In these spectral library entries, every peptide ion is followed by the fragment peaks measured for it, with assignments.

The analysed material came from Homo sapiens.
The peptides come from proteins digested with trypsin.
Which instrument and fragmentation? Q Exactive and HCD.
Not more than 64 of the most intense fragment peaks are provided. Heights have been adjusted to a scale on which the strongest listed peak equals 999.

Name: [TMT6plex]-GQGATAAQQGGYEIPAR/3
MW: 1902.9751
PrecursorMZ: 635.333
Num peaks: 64
136.0757 386 Imm-Y
143.0815 74 int(AA)
158.0923 93 y(1)-NH3
169.0968 99 int(PA)
175.1190 485 y(1)
186.1236 82
193.0974 96 int(GY-CO)
200.1030 171 int(AQ)
212.1029 86
221.0919 68 int(GY)
230.1701 662 cleaved tag
239.1138 81
240.0981 111
248.1807 161
257.1244 69 int(QQ)
278.1131 93 int(GGY)
283.1763 81
293.1130 99 int(YE)
297.1193 71
305.1631 88
313.6765 573
322.6815 158
326.1824 415 y(3)-NH3
343.2088 754 y(3)
349.1950 404
354.1400 76
358.2003 106
361.1509 90
365.2381 110
376.2754 118
387.2557 86 a(2)
393.2323 82
407.1560 96 int(GGYE)
415.2500 210 b(2)
456.2931 581 y(4)
472.2722 401 b(3)
504.3344 67
515.3154 176 a(4)
517.2053 85
531.3344 81
543.3087 525 b(4)
585.3346 281 y(5)
600.3289 192
616.3625 163 a(5)
626.3463 768 b(5)-H2O
643.3599 72
644.3570 928 b(5)
687.3990 171 a(6)
697.3859 121 b(6)-H2O
715.3936 891 b(6)
748.4011 140 y(6)
758.4385 86 a(7)
786.4305 570 b(7)
803.4579 108
805.4191 283 y(7)
862.4417 999 y(8)
875.5034 69
876.5063 144
914.4885 230 b(8)
972.4891 81 y(9)-H2O
973.4733 188 y(9)-NH3
990.4998 336 y(9)
1101.5342 132 y(10)-NH3
1118.5591 96 y(10)
Certainty: 0.99

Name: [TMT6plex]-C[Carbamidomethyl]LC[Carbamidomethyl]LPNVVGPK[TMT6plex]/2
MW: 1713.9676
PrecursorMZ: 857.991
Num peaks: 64
120.0810 141
136.0759 106
138.0549 44
167.0816 72
173.1494 56
176.1597 55
185.0923 61
186.1527 53
188.1596 74
212.1030 135 int(PN)
230.1702 838 cleaved tag
248.1807 331
311.1712 120 int(PNV)
362.2057 213 a(1)
375.2339 48
376.2758 522 y(1)
390.2008 518 b(1)
445.2614 45
447.3129 133
473.3284 488 y(2)
475.2913 122 a(2)
482.2563 217
489.3608 95
503.2848 306 b(2)
518.3507 150
529.3474 51
530.3502 999 y(3)
572.3067 204
602.3705 44
626.4181 55
629.4190 340 y(4)
631.3405 46
635.3209 330 a(3)
641.8467 55
647.3943 82
663.3157 887 b(3)
684.3904 45
685.3910 104
698.3875 137
706.4363 62
728.4874 83 y(5)
746.3649 81
748.4047 281 a(4)
757.9266 77
771.9219 217
776.3994 621 b(4)
842.5280 65 y(6)
846.4896 61
849.4799 48 precursor-NH3^2
939.5831 523 y(7)
959.5009 50 a(6)
987.4951 277 b(6)
1019.4598 118
1052.6652 71 y(8)
1058.5709 82 a(7)
1086.5645 204 b(7)
1118.5319 90
1185.6321 203 b(8)
1212.6917 54 y(9)
1242.6536 54 b(9)
1265.6038 45
1542.8363 56
1556.8499 76
1559.8550 99
Certainty: 0.99

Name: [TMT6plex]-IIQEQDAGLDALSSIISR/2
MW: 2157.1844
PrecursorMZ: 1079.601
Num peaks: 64
158.0926 40 y(1)-NH3
173.1499 48
175.1192 185 y(1)
176.1598 35
186.1532 45
188.1597 40
201.1237 32 int(LS)
230.1704 999 cleaved tag
242.1500 41 int(IQ)
245.1246 59 y(2)-NH3
262.1509 70 y(2)
270.1449 41
286.1399 34 int(GLD)
315.2597 488 a(1)
341.1813 32
342.2704 47
343.2546 858 b(1)
357.1775 64 int(DAGL)
358.2088 42 y(3)-NH3
375.2357 54 y(3)
428.3440 77 a(2)
456.3389 434 b(2)
473.3651 39
478.7675 40
488.3199 43 y(4)
514.2844 44
542.7967 52
556.4025 58 a(3)
575.3519 69 y(5)
584.3976 296 b(3)
662.3843 85 y(6)
685.4461 77 a(4)
713.4407 223 b(4)
730.4672 35
775.4683 49 y(7)
813.5074 35 a(5)
828.4973 47 y(8)-H2O
841.4987 113 b(5)
846.5052 699 y(8)
956.5262 314 b(6)
961.5310 63 y(9)
1027.5642 102 b(7)
1070.5950 35 precursor-H2O^2
1071.0919 104 precursor-NH3^2
1074.6157 33 y(10)
1084.5853 119 b(8)
1131.6375 121 y(11)
1184.6616 43 y(12)-H2O
1197.6672 47 b(9)
1202.6755 421 y(12)
1312.6965 137 b(10)
1317.7003 92 y(13)
1383.7382 54 b(11)
1428.7424 54 y(14)-NH3
1445.7639 102 y(14)
1557.7959 32
1574.8038 100 y(15)
1685.8383 82 y(16)-NH3
1702.8613 77 y(16)
1815.9479 126 y(17)
1816.9475 175 y(17) M+1
1930.0234 46
2001.0627 91
2004.0741 147
Certainty: 0.99

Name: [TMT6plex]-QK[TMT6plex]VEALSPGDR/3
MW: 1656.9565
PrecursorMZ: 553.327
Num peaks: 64
158.0922 148 y(1)-NH3
173.0558 54
175.1190 880 y(1)
176.1593 56
185.0556 72
186.1528 57
188.1596 66
230.1701 999 cleaved tag
235.1190 56
248.1806 390
255.1449 78
267.1090 70
270.1076 145 int(PGD)
272.1239 55
287.1819 122
330.2335 126 a(1)
344.2497 120
358.2273 80 b(1)
358.2467 128 b(2)^2
365.2381 752
376.2757 611
390.2003 60
393.7825 123
412.2202 167
427.1941 205 y(4)-NH3
444.2207 142 y(4)
454.7834 71
458.3040 66
459.2407 54
463.3078 663
472.3022 602 b(4)^2
480.2657 265
493.8251 55
507.8211 469 b(5)^2
519.3056 198
519.8054 198
531.2515 126 y(5)
548.7961 209
550.2314 72
550.3644 56
564.3619 296 b(6)^2
573.3553 56
574.3394 213
577.2849 58
591.3650 310
593.8809 71
595.2933 442
607.8793 198 b(7)^2
644.3361 128 y(6)
662.4030 236
664.3526 53
692.3074 54
694.3596 62
715.3716 263 y(7)
737.4248 66
742.4268 256 b(10)^2
750.4215 64
750.9220 381
752.4261 486
866.4078 73
878.3703 174
943.4902 124 y(9)
949.4795 73
1349.7256 168
Certainty: 0.99

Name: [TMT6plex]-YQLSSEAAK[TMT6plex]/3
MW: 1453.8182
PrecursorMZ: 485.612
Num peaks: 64
120.0807 55
136.0756 61 Imm-Y
169.1337 86
173.1494 65
175.1188 289
188.1595 42
189.0870 84 int(SE-CO)
197.1287 53
199.0712 69 int(SE-H2O)
217.0818 86 int(SE)
230.1701 635 cleaved tag
247.1517 47
248.1805 153
258.1740 237
261.1491 42
307.1773 43
317.2018 66
334.2283 53
359.2392 74
365.2377 178 a(1)
376.2755 779 y(1)
393.2332 393 b(1)
410.2600 220
417.2657 47
427.2771 42
445.2608 371
447.3125 829 y(2)
453.2723 42
470.2898 59
488.3032 127
493.2973 98 a(2)
498.3132 76
515.3383 75
516.2978 666
518.3500 519 y(3)
521.2921 999 b(2)
570.3362 41
587.3518 41
589.3543 50
606.3291 41
606.3811 91 a(3)
613.3450 151
629.3817 47 y(4)-H2O
630.3700 68 y(4)-NH3
634.3762 322 b(3)
647.3915 67 y(4)
649.8831 81
650.3809 92
684.4230 62
693.4127 46 a(4)
703.3976 120 b(4)-H2O
712.4169 158
721.4089 227 b(4)
726.4246 86
734.4224 84 y(5)
743.4542 50
772.4180 59
780.4462 43 a(5)
790.4286 220 b(5)-H2O
808.4407 109 b(5)
825.4954 50
922.5488 60
937.4792 81 b(6)
940.5294 52
Certainty: 0.99